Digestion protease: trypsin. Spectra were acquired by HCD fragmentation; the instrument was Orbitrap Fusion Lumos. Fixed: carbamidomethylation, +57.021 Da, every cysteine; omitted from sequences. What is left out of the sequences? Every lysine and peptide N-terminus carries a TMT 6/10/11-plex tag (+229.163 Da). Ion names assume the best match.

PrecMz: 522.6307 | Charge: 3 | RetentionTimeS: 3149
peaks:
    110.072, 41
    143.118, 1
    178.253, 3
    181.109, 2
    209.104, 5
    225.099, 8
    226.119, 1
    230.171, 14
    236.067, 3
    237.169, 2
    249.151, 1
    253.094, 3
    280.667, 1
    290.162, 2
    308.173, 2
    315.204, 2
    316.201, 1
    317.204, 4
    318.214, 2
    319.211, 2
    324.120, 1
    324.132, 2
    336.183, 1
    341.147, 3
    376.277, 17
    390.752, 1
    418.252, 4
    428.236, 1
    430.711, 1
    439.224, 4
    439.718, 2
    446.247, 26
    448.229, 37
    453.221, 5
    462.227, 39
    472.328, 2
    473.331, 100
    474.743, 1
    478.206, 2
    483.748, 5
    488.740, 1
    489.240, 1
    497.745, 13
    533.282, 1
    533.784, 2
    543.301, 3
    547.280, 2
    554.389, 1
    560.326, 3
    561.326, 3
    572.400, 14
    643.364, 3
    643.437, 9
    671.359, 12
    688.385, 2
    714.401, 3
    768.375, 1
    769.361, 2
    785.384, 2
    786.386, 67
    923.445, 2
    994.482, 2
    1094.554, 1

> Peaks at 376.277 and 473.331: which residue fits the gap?
The step is 97.054; proline (P) has residue mass 97.053 and matches it.

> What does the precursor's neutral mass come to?
1564.870 Da, the result of (m/z minus 1.00728) times 3.

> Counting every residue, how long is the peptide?
It contains 10 residues.

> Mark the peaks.
376.28 (y1 +K), 473.33 (y2 +P), 237.17 (y2^2), 572.40 (y3 +V), 643.44 (y4 +A), 390.75 (y5^2 +H), 317.20 (b1 +S), 446.25 (b2 +E), 543.30 (b3 +P), 671.36 (b4 +Q), 786.39 (b5 +D), 923.45 (b6 +H), 462.23 (b6^2), 994.48 (b7 +A), 497.75 (b7^2), 547.28 (b8^2 +V), 554.39 (y3-H2O), 428.24 (b2-H2O), 768.38 (b5-H2O), 769.36 (b5-NH3), 453.22 (b6-H2O^2), 488.74 (b7-H2O^2), 418.25 (a2), 643.36 (a4), 181.11 (int HA-CO), 209.10 (int HA), 225.10 (int DH-CO), 226.12 (int PQ), 253.09 (int DH), 308.17 (int HAV), 324.13 (int DHA), 341.15 (int PQD), 478.21 (int PQDH), 110.07 (imm H), 230.17 (whole tag), 489.24 (b7-H2O^2 13C)

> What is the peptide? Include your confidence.
1. SEPQDHAVPK (secure)

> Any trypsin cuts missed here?
No.

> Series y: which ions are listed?
y1, y2, y3, y4 and y5.

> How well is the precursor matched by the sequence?
The calculated m/z comes out at 522.6278, for an error of +5.6 ppm.